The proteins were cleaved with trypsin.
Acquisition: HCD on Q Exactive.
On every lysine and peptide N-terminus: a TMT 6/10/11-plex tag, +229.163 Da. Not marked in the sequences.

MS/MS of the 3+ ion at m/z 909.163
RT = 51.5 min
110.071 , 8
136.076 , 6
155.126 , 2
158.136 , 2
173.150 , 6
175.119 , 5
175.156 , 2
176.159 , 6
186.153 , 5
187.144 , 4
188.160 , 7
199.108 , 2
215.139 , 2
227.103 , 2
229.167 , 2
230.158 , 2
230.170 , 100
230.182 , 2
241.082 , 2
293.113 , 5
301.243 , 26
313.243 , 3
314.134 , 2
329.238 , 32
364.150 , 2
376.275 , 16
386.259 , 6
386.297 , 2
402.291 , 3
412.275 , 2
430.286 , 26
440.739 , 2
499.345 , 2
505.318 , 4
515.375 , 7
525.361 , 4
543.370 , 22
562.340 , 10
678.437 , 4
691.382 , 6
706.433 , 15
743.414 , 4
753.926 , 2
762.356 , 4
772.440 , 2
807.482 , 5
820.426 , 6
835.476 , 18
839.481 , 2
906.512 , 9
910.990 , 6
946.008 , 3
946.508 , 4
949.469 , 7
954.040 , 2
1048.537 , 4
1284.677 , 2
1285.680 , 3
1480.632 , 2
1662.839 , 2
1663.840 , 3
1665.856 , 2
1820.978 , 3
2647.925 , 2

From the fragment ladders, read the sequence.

The precursor at m/z 909.163 with charge 3+ has a neutral mass of 2724.467 Da.

y ions in order from the C-terminus, measured from water plus a proton (19.018):
y1 376.275: +357.257 = K(+229.16)
y2 505.318: +129.043 = E
y3 562.340: +57.022 = G
y4 691.382: +129.042 = E
y5 820.426: +129.044 = E
y6 949.469: +129.043 = E
y7 1048.537: +99.068 = V
Subtract the last y ion from the whole peptide (MH+): 1676.94 = an unassigned stretch

b series, N-terminal residue first, counted from a proton (1.007):
b1 329.238: +328.231 = V with the terminal +229.16
b2 430.286: +101.048 = T
b3 543.370: +113.084 = L/I
b4 706.433: +163.063 = Y
b5 835.476: +129.043 = E
b6 906.512: +71.036 = A

From b 906.512, y 1048.537 and the neutral mass: 771.43 = an unassigned stretch

From these steps alone: VTLYEA[771.43]VEEEGEK. Mass does not tell L from I, so L stands for either.

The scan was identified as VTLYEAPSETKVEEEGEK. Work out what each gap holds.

The gap of 771.43 is PSETK[+229.1629], calculated 771.433.
Peptide mass: 2724.468 Da (calculated).

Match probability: 0.99
Peak labels:
- imm. Y, 136.076
- internal-TL-CO, 187.144
- internal-TL, 215.139
- whole tag, 230.170
- internal-YE, 293.113
- a_1, 301.243
- internal-PSE, 314.134
- b_1, 329.238
- internal-YEA, 364.150
- y_1, 376.275
- a_2, 402.291
- b_2-H2O, 412.275
- b_2, 430.286
- y_2, 505.318
- a_3, 515.375
- b_3-H2O, 525.361
- b_3, 543.370
- y_3, 562.340
- a_4, 678.437
- y_4, 691.382
- b_4, 706.433
- y_9 2+, 753.926
- internal-PSETK, 772.440
- a_5, 807.482
- y_5, 820.426
- b_5, 835.476
- b_11 2+, 839.481
- b_6, 906.512
- y_13 2+, 946.008
- y_13 2+ iso1, 946.508
- y_6, 949.469
- y_7, 1048.537